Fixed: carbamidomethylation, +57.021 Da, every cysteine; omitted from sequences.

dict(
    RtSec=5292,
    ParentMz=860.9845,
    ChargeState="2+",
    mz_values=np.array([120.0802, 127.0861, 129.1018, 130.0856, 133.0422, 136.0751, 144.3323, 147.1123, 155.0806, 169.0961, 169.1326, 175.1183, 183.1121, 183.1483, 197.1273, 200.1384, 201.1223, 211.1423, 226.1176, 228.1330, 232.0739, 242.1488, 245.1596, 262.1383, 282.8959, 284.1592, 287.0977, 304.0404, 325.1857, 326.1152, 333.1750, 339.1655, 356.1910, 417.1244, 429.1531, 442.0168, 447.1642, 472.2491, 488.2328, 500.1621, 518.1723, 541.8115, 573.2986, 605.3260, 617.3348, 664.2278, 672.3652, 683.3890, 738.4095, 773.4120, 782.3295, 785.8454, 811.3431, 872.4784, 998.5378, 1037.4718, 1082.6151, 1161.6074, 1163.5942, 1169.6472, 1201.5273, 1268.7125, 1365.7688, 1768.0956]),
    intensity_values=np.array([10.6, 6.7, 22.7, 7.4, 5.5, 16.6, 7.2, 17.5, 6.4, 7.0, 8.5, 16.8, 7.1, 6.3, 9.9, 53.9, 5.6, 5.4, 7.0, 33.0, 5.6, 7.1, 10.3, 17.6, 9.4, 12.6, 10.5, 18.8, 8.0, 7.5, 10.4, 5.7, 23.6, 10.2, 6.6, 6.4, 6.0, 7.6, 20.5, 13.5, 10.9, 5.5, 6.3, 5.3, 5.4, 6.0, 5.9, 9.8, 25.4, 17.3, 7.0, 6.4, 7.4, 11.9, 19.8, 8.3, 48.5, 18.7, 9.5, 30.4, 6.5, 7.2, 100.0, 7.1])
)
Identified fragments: 175.1183: y1 +R, 472.2491: y4 +PAE, 573.2986: y5 +T, 672.3652: y6 +V, 773.4120: y7 +T, 872.4784: y8 +V, 1082.6151: y10 +PI, 541.8115: y10++, 1169.6472: y11 +S, 1268.7125: y12 +V, 1365.7688: y13 +P, 683.3890: y13++, 228.1330: b2 +NI, 356.1910: b3 +Q, 738.4095: y14-H2O++, 339.1655: b3-NH3, 200.1384: a2, 169.0961: internal PA, 169.1326: internal PV-CO, 183.1121: internal VT-H2O, 183.1483: internal PI-CO, 197.1273: internal PV, 201.1223: internal VT, 211.1423: internal PI, 226.1176: internal QP, 242.1488: internal IQ, 284.1592: internal PVS, 325.1857: internal QPV
Putative peptide: NIQPVSPIVTVTPAER, probability 99%
Modifications: none
Explained intensity: 57%
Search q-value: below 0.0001

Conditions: The sample derives from Sparus aurata. Sample details: material: skin mucus; treatment: hypoxia. The proteins had been digested by trypsin. The instrument in this experiment was Q Exactive.